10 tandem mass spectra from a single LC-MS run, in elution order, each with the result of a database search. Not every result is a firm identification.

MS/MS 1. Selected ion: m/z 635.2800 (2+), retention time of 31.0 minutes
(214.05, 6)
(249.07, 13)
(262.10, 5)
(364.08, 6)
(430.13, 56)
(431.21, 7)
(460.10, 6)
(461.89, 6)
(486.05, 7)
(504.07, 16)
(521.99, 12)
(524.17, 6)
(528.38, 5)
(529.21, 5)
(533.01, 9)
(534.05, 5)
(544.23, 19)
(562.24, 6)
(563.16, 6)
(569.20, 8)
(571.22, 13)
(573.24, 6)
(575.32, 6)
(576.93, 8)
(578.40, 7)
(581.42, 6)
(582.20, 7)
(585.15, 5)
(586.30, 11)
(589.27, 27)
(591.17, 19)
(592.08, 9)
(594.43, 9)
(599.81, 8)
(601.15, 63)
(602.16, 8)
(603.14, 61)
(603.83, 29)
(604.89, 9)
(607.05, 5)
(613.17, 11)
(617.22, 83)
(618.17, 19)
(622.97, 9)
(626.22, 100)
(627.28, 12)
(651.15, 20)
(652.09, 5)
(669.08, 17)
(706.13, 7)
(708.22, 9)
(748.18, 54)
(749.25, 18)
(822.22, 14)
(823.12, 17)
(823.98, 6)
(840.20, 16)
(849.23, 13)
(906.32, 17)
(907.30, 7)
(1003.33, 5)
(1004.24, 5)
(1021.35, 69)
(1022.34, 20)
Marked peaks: 262.10: y2 | 430.13: y4 | 544.23: y5 | 601.15: y6 | 748.18: y7 | 849.23: y8 | 906.32: y9 | 1021.35: y10 | 249.07: b2 | 364.08: b3 | 521.99: b5 | 669.08: b6 | 840.20: b8 | 1003.33: y10-H2O | 504.07: b5-H2O | 651.15: b6-H2O | 708.22: b7-H2O | 822.22: b8-H2O | 823.12: b8-NH3 | 626.22: p-H2O++ | 431.21: y4 iso1 | 602.16: y6 iso1 | 652.09: b6-H2O iso1 | 749.25: y7 iso1 | 823.98: b8-NH3 iso1 | 907.30: y9 iso1 | 1022.34: y10 iso1
Leading candidate: TM[Oxidation]DGTFGNPASR
Probability correct: 0.99
Backbone bonds with an ion: 8 of 11
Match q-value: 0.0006

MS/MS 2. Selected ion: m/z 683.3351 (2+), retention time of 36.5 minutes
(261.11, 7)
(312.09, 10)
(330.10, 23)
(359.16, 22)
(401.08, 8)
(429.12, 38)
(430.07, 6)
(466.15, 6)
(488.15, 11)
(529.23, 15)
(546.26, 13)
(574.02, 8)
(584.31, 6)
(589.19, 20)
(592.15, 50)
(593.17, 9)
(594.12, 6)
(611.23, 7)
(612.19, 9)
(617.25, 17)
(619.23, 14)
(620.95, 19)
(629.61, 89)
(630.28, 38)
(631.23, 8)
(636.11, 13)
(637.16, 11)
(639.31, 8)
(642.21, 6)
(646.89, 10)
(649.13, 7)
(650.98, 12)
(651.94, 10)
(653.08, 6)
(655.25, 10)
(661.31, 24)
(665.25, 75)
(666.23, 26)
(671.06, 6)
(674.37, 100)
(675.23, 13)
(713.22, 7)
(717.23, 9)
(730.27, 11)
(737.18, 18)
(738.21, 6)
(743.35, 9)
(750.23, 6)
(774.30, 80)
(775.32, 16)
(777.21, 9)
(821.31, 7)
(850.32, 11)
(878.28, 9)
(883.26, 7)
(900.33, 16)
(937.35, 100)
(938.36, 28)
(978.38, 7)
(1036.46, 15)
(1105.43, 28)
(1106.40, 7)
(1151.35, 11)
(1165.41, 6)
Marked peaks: 261.11: y3 | 488.15: y5 | 589.19: y6 | 717.23: y7 | 359.16: y7++ | 774.30: y8 | 937.35: y9 | 1036.46: y10 | 1165.41: y11 | 330.10: b3 | 429.12: b4 | 592.15: b5 | 649.13: b6 | 777.21: b7 | 878.28: b8 | 1105.43: b10 | 312.09: b3-H2O | 401.08: a4 | 850.32: a8 | 674.37: p-H2O++ | 430.07: b4 iso1 | 593.17: b5 iso1 | 775.32: y8 iso1 | 938.36: y9 iso1 | 1106.40: b10 iso1
Leading candidate: [Delta:H(2)C(2)]-SSEVYGQTNIGGK
Probability correct: 0.90
Backbone bonds with an ion: 8 of 12
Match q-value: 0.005

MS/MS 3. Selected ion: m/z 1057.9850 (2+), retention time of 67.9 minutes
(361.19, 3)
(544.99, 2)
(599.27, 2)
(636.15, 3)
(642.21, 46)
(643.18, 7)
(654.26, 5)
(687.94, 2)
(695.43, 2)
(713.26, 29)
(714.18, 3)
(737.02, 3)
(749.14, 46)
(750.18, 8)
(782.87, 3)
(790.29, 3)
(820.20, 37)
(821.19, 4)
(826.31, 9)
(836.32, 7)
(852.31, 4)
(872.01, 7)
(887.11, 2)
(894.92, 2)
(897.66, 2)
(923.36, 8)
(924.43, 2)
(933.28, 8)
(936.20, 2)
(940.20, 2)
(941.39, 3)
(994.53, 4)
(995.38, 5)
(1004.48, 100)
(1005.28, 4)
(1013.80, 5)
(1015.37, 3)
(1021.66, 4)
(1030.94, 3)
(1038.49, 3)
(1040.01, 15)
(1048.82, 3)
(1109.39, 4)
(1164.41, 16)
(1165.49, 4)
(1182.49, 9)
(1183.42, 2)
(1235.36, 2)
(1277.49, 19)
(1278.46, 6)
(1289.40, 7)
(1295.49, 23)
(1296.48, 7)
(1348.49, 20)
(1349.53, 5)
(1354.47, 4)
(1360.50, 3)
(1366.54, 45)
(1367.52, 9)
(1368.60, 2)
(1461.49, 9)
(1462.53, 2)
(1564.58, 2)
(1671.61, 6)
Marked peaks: 361.19: y3 | 749.14: y6 | 820.20: y7 | 933.28: y8 | 1289.40: y11 | 1360.50: y12 | 1461.49: y13 | 1671.61: y15 | 836.32: y15++ | 654.26: b6 | 826.31: b8 | 941.39: b9 | 1182.49: b11 | 1295.49: b12 | 1366.54: b13 | 923.36: b9-H2O | 1164.41: b11-H2O | 1277.49: b12-H2O | 1348.49: b13-H2O | 1048.82: p-H2O++ | 750.18: y6 iso1 | 821.19: y7 iso1 | 924.43: b9-H2O iso1 | 1183.42: b11 iso1 | 1296.48: b12 iso1 | 1367.52: b13 iso1
Leading candidate: EQDAPITADQLLAP[Oxidation]C[Carbamidomethyl]DGER
Probability correct: 0.70

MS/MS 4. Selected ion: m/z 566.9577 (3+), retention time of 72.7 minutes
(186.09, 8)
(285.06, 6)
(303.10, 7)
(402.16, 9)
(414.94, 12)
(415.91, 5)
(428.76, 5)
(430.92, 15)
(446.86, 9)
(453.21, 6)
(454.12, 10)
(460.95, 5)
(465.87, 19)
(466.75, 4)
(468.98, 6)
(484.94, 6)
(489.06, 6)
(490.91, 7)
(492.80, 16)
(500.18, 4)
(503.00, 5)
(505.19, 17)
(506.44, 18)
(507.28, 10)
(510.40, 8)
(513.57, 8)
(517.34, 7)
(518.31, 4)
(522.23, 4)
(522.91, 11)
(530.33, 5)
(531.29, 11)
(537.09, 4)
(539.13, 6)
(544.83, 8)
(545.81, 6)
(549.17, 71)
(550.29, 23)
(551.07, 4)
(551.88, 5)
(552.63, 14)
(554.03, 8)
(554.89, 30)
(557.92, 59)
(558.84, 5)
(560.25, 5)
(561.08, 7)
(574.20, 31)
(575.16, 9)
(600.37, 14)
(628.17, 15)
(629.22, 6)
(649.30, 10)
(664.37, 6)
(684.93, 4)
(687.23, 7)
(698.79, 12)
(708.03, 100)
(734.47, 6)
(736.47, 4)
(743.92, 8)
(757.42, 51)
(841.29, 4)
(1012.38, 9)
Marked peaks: 303.10: y3 | 402.16: y4 | 517.34: y5 | 574.20: y6 | 687.23: y7 | 600.37: y11++ | 664.37: y12++ | 708.03: y13++ | 757.42: y14++ | 186.09: b2 | 1012.38: b9 | 649.30: b12++ | 698.79: b13++ or y13-H2O++ | 575.16: y6 iso1
Leading candidate: ANVSQVM[Dioxidation]HIIGDVAGR
Probability correct: 0.85
Backbone bonds with an ion: 9 of 15
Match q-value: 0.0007

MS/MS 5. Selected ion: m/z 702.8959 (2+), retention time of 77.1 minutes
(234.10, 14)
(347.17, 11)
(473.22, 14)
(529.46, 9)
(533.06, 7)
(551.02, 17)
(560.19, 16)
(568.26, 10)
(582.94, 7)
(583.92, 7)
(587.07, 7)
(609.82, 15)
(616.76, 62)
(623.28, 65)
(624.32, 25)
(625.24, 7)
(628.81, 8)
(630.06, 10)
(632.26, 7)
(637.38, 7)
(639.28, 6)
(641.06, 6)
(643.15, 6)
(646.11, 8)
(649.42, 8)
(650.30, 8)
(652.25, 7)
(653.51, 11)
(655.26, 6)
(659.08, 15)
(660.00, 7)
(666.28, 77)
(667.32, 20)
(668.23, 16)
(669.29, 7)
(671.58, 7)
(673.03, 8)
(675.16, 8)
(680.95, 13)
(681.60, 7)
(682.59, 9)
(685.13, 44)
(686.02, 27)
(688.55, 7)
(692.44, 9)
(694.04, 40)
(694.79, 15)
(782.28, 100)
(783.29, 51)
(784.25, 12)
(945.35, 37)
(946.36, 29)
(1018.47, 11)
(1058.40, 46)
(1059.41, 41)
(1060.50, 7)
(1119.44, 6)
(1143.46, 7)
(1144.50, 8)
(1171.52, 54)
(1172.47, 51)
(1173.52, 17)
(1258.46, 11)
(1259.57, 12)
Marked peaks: no ion series assigned
Leading candidate: none found

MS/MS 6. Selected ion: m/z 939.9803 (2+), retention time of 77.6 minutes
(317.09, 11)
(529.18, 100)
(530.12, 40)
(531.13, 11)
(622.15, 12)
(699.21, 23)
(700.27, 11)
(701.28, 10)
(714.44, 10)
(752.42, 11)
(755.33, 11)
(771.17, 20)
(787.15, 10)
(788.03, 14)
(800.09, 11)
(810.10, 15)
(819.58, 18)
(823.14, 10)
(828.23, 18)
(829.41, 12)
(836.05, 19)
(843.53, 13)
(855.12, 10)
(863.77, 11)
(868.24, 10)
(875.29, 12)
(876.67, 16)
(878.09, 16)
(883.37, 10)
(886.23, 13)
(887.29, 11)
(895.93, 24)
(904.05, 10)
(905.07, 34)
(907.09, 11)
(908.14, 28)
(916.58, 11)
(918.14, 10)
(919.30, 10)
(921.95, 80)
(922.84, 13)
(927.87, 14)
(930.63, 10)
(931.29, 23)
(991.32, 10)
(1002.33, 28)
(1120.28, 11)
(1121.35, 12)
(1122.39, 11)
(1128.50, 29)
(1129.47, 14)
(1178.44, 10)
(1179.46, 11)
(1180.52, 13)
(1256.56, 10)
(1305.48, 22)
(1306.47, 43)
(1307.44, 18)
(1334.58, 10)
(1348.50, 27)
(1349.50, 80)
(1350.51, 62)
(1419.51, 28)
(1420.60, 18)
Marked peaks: 317.09: y3 | 529.18: y5 | 699.21: y7 | 828.23: y8 | 991.32: y9 | 1120.28: y10 | 1305.48: y12 | 886.23: b8 | 1178.44: b10 | 1348.50: b12 | 868.24: b8-H2O | 530.12: y5 iso1 | 700.27: y7 iso1 | 829.41: y8 iso1
Leading candidate: M[Oxidation]VLVLGQEYEGLPDAAR as its M+2 isotope
Probability correct: 0.75

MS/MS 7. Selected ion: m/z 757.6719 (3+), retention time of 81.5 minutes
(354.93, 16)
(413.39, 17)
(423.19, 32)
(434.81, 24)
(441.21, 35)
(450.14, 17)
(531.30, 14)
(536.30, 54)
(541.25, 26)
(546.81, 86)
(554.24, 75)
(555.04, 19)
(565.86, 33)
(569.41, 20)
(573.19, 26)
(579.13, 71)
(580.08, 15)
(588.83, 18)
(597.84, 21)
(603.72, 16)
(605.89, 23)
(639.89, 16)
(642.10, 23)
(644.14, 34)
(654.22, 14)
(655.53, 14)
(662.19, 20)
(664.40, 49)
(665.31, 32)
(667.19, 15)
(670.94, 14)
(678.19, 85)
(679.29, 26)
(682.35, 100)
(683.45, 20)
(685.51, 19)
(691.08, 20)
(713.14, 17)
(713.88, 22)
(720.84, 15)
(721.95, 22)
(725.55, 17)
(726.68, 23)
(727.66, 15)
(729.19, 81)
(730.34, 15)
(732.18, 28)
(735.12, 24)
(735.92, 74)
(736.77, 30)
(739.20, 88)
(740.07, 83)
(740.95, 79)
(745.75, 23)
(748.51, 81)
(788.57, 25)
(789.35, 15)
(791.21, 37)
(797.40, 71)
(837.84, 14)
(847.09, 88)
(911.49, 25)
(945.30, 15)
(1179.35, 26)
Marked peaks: 450.14: y3 | 579.13: y4 | 678.19: y5 | 791.21: y6 | 546.81: y9++ | 603.72: y10++ | 691.08: y12++ | 662.19: b6 | 1179.35: b11 | 667.19: b13++ | 797.40: b15++ | 847.09: b16++ | 911.49: b17++ | 837.84: b16-H2O++ | 580.08: y4 iso1 | 679.29: y5 iso1
Leading candidate: SLAQDFDNSSNPGFLVEDC[Carbamidomethyl]R
Probability correct: 0.90
Backbone bonds with an ion: 9 of 19
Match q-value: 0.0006

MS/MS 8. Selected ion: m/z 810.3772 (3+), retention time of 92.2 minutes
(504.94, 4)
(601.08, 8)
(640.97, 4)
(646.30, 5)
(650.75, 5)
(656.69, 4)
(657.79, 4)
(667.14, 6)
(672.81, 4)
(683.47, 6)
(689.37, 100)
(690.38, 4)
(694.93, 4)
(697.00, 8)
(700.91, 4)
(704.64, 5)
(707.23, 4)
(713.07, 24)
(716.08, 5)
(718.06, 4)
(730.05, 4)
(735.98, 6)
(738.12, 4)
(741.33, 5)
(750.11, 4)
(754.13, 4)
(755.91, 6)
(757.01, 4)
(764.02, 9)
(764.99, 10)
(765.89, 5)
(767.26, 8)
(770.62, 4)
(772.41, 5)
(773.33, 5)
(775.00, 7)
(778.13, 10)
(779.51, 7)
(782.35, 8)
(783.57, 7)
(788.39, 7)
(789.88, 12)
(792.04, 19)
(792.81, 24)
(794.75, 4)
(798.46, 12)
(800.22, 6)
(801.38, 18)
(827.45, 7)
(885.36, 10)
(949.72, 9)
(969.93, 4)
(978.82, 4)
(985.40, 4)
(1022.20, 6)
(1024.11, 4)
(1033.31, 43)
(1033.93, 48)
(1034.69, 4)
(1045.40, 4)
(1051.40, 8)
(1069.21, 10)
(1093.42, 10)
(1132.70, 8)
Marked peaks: 601.08: y4 | 1093.42: y8 | 689.37: y11++ | 885.36: y15++ | 949.72: y16++ | 1033.93: y18++ | 1069.21: y19++ | 798.46: b7 | 1051.40: b10
Leading candidate: EYAPAEDPGVVSVSEIYQYYK + a sodium ion in place of a proton (+21.982 Da) (site open)
Probability correct: 0.90

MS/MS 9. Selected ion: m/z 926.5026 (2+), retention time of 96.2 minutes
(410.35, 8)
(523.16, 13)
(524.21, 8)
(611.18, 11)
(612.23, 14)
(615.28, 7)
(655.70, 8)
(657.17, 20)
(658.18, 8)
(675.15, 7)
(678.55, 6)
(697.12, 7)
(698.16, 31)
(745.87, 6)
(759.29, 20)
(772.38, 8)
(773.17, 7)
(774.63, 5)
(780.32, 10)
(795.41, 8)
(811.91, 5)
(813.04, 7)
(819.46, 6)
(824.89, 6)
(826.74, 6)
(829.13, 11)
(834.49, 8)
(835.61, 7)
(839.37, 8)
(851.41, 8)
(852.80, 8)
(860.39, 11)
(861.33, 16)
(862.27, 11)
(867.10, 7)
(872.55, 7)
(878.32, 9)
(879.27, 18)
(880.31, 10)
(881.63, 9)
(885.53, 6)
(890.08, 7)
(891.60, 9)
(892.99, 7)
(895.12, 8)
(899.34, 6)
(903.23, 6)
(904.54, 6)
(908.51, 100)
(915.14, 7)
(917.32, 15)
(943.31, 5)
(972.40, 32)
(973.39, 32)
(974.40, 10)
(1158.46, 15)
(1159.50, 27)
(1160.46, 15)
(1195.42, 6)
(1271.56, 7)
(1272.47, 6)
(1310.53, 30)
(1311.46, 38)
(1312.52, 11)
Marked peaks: 657.17: y6 | 772.38: y7 | 829.13: y8 | 1310.53: y13 | 655.70: y13++ | 819.46: y16++ | 1195.42: y12-H2O | 523.16: b5-H2O | 658.18: y6 iso1
Leading candidate: NVLTIPLSALGDPVGDNR as its M+1 isotope
Probability correct: 0.75

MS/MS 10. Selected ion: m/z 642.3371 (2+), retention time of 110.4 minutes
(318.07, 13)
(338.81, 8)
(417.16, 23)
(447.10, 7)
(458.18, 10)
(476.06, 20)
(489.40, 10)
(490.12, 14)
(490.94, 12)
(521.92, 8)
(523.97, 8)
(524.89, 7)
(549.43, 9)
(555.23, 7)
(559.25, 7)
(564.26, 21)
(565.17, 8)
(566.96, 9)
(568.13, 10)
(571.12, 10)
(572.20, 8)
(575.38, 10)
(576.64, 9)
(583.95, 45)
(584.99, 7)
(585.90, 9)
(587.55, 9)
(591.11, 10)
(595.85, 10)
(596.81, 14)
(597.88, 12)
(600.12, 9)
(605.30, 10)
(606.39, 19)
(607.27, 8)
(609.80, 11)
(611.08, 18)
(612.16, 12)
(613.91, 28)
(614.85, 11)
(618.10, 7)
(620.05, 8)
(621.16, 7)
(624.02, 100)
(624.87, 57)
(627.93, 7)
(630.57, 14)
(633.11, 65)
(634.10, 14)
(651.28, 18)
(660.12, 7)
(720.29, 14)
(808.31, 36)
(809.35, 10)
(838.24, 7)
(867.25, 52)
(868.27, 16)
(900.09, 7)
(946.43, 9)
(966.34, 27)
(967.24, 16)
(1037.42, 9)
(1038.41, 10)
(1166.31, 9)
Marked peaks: 318.07: y3 | 417.16: y4 | 564.26: y5 | 808.31: y7 | 476.06: b4 | 720.29: b6 | 867.25: b7 | 966.34: b8 | 1037.42: b9 | 458.18: b4-H2O | 555.23: b5-H2O | 633.11: p-H2O++ | 565.17: y5 iso1 | 809.35: y7 iso1 | 868.27: b7 iso1 | 967.24: b8 iso1
Leading candidate: FLSQPFFVAEV
Probability correct: 0.99
Backbone bonds with an ion: 5 of 10
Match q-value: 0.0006

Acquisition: organism=Escherichia coli. Experimental condition: method: C18 nanoLC, Orbitrap Fusion Lumos, positive mode, DDA CID. Peptides were generated by digestion with trypsin. The experiment used CID for fragmentation. Fragment m/z values are accurate only to about 0.5.